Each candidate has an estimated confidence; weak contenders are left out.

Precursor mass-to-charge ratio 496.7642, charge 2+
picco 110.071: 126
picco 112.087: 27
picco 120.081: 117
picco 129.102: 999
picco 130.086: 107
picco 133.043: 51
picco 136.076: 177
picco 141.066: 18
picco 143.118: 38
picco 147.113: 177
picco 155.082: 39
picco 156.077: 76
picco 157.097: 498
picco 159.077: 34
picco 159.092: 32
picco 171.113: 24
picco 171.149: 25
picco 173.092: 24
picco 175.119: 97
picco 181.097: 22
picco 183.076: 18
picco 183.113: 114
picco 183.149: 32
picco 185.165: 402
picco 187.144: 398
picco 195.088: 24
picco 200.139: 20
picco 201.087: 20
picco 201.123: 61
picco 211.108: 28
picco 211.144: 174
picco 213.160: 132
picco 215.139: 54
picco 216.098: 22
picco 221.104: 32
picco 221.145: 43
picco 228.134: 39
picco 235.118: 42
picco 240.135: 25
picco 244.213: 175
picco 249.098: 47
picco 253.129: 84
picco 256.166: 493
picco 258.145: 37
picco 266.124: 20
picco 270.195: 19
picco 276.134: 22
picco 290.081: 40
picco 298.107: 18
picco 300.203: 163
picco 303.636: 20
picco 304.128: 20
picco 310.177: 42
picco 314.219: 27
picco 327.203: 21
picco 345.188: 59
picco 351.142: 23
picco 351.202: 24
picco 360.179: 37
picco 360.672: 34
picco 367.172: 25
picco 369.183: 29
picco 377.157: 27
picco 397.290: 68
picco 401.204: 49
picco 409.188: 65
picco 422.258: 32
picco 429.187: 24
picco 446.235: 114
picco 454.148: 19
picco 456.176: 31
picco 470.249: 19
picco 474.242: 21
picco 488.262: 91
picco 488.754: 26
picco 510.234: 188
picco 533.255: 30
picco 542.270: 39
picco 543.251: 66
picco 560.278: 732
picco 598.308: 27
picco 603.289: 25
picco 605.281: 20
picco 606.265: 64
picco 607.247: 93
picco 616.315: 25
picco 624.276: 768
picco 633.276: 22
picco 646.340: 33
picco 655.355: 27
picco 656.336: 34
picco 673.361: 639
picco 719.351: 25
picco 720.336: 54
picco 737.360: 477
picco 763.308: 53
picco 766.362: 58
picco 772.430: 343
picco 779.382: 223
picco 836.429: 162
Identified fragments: 175.119 (y1) | 409.188 (y3) | 510.234 (y4) | 624.276 (y5) | 737.360 (y6) | 369.183 (y6(2+)) | 836.429 (y7) | 157.097 (b2) | 256.166 (b3) | 345.188 (y3-64) | 446.235 (y4-64) | 560.278 (y5-64) | 606.265 (y5-18) | 607.247 (y5-17) | 303.636 (y5-18(2+)) | 304.128 (y5-17(2+)) | 673.361 (y6-64) | 719.351 (y6-18) | 720.336 (y6-17) | 360.179 (y6-18(2+)) | 360.672 (y6-17(2+)) | 772.430 (y7-64) | 129.102 (a2) | 327.203 (internal VIN) | 112.087 (immonium R-17)
Candidate peptides:
1. GVVINTSM(ox)R	99%
Mods: oxidation on M8
Chemical formula: C40H73N13O14S
Calculated monoisotopic mass: 991.5121 Da
Intensity explained: 57%
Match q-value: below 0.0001
Protein: 26S protease regulatory subunit, putative (EHI_053020, C4M3C0)
Protein positions: 104-112
Protein's organism: Entamoeba histolytica
Observed mass: 991.514 Da
Order not fixed by the main ion series: G1-V2, S7-M8
Probable co-eluting peptide: TIYQHGFK, 2+, precursor 497.26. Ions: 147.113 (y1) | 215.139 (b2) | 351.202 (y3) | 488.262 (y4) | 616.315 (y5) | 779.382 (y6)

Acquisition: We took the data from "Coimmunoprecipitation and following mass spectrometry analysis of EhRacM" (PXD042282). Biological source: Entamoeba histolytica HM-1:IMSS. Experimental condition: strain: HM-1:IMSS; material: trophozoites; genotype: HA-EhRacM overexpression; treatment: DSP crosslinking; medium: BIS medium; extract: anti-HA co-immunoprecipitation eluate. Proteins were digested with trypsin. Acquisition instrument: Orbitrap Fusion Lumos.